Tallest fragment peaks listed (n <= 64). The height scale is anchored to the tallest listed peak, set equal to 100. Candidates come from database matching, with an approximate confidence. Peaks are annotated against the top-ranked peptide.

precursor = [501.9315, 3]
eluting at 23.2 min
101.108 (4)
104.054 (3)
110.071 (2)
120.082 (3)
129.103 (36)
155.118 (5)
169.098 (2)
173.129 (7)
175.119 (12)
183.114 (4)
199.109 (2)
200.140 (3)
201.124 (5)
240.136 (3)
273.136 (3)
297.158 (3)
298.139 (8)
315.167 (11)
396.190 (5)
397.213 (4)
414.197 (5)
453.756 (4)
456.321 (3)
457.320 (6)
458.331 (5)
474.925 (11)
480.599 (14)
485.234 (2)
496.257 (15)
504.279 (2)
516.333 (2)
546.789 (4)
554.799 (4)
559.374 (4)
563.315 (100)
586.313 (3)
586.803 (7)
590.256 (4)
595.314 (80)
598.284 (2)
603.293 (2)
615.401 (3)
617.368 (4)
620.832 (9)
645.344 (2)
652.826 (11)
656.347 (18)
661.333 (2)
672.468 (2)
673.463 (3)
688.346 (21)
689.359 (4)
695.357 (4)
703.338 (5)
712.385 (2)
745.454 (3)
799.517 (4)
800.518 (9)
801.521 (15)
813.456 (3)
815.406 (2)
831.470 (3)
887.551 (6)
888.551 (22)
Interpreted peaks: 175.12: y1, 397.21: y6 2+, 453.76: y7 2+, 546.79: y9 2+, 595.31: y10 2+, 652.83: y11 2+, 688.35: y12 2+, 200.14: b2, 315.17: b3, 598.28: b6, 563.32: y10-CH4SO 2+, 586.31: y10-H2O 2+, 586.80: y10-NH3 2+, 620.83: y11-CH4SO 2+, 656.35: y12-CH4SO 2+, 183.11: b2-NH3, 297.16: b3-H2O, 298.14: b3-NH3, 101.11: a1, 480.60: parent-CH4SO 3+, 496.26: parent-NH3 3+, 104.05: immonium M
Proposed peptide: KADPGELMM(ox)ALRR 75% or KADPGELM(ox)MALRR 25%
The doubt is over which residue is modified.
Protein match: Quinone-modifying oxidoreductase subunit QmoC (SAMN02745219_03062, A0A1M6L5C9); Protein positions: 80-92; Precursor neutral mass: 1502.773 Da

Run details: This one is from Desulfofundulus sp. TPOSR. Sample details: strain: TPOSR (DSM 110707); genome: GCF_011393055.1; material: cells; treatment: lactate (20 mM) as electron donor; time: mid-exponential phase. Peptides were generated by digestion with trypsin. Fragmentation by HCD; spectra measured on Orbitrap Exploris 480.